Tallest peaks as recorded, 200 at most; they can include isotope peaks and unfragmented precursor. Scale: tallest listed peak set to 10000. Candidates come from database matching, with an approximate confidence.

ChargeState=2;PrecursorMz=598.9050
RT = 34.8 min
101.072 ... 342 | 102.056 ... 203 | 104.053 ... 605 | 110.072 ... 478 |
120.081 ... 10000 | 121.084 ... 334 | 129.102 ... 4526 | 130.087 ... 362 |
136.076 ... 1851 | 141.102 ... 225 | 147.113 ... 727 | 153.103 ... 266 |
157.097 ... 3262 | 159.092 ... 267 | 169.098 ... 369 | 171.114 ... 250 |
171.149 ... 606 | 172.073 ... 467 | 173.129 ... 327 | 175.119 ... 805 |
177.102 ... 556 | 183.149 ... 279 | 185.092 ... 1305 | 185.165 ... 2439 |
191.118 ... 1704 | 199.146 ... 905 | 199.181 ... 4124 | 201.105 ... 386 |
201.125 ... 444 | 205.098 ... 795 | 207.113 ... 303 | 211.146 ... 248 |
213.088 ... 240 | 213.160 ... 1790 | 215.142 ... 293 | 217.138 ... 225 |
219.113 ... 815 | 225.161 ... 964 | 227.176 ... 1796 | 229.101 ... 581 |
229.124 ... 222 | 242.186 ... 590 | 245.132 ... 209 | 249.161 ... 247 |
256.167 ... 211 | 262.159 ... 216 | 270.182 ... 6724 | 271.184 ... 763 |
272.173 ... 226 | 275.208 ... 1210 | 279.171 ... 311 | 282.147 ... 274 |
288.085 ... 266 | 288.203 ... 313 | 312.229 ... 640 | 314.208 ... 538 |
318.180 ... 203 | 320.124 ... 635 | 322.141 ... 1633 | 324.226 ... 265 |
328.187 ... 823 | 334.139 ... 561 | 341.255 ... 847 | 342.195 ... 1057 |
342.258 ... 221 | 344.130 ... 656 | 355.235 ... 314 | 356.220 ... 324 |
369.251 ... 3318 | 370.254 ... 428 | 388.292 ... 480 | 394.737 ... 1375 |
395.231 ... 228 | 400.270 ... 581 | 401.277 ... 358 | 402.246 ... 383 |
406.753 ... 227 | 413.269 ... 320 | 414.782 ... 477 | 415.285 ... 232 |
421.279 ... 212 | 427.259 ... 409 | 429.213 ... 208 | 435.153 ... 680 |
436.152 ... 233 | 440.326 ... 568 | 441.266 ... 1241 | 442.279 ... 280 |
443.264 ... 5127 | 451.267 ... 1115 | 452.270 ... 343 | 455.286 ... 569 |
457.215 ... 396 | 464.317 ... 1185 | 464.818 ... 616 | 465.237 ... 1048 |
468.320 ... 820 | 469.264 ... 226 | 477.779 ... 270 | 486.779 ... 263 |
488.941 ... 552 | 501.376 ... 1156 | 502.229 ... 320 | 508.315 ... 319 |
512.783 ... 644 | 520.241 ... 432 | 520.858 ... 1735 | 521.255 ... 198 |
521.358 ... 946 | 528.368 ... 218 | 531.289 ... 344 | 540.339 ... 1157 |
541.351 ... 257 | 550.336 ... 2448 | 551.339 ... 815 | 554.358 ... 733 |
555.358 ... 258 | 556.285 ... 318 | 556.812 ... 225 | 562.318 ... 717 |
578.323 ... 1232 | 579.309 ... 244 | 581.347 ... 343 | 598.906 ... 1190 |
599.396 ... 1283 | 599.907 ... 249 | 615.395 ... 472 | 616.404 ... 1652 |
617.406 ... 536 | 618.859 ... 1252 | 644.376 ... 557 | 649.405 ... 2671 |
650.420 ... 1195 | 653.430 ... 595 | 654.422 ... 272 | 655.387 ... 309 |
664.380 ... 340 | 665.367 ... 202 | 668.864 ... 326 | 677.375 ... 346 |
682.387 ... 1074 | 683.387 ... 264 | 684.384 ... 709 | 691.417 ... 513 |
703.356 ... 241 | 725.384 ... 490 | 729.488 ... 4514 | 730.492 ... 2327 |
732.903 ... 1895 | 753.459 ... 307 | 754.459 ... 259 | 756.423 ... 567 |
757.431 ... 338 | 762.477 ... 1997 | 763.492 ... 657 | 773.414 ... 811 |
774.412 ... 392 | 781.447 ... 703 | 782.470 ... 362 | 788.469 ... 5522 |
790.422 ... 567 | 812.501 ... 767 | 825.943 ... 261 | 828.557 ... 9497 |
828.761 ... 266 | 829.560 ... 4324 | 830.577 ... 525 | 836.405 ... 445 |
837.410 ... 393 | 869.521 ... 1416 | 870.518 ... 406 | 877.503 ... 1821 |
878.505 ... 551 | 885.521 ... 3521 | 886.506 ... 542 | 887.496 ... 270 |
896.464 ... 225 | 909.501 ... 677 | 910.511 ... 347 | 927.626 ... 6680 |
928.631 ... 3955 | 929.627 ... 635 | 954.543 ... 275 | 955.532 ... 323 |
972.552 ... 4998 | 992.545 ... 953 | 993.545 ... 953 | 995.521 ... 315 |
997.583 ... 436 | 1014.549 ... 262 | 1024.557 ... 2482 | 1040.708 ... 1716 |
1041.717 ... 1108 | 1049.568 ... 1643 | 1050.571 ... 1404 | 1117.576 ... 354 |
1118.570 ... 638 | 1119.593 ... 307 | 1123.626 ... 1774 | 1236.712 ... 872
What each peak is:
147.113	y1 +K
275.208	y2 +K
388.292	y3 +L
501.376	y4 +L
616.404	y5 +D
729.488	y6 +I
828.557	y7 +V
414.782	y7(2+)
927.626	y8 +V
464.317	y8(2+)
1040.708	y9 +I
520.858	y9(2+)
157.097	b2 +GV
270.182	b3 +I
369.251	b4 +V
468.320	b5 +V
130.087	y1-NH3
129.102	a2
242.186	a3
341.255	a4
440.326	a5
598.906	parent(2+)
312.229	int VIV
328.187	int VID
427.259	int VVID
455.286	int IDLL
271.184	b3 isotope
342.258	a4 isotope
370.254	b4 isotope
415.285	y7(2+) isotope
464.818	y8(2+) isotope
521.358	y9(2+) isotope
617.406	y5 isotope
730.492	y6 isotope
829.560	y7 isotope
928.631	y8 isotope
929.627	y8 2nd isotope
1041.717	y9 isotope
Suggested sequence: GVIVVIDLLKK (confidence 99%)
Modifications: none
Chemical formula: C57H105N13O14
Calculated mass: 1195.7904 Da
Explained intensity: 35%
Cleavages seen: 9 of 10
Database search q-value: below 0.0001
Precursor neutral mass: 1195.795 Da
Residues whose order the peaks leave open: G1-V2
Apparently also in the isolation window: FGDDLVVYIR, 2+, precursor 598.82. Ions: y1 175.119, b2 205.098, y2 288.203, b3 320.124, b4 435.153, y3 451.267, y4 550.336, y5 649.405, y8 992.545, y9 1049.568

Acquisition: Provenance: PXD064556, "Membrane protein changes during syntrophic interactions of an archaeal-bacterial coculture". The study covers Nitratidesulfovibrio vulgaris str. Hildenborough and Methanococcus maripaludis S2. The sample: treatment: monoculture; material: whole cells; medium: CCMA medium, anaerobic, 37 °C; time: stationary phase. Digestion of the proteins employed trypsin. Data were collected with HCD fragmentation on Orbitrap Exploris 480.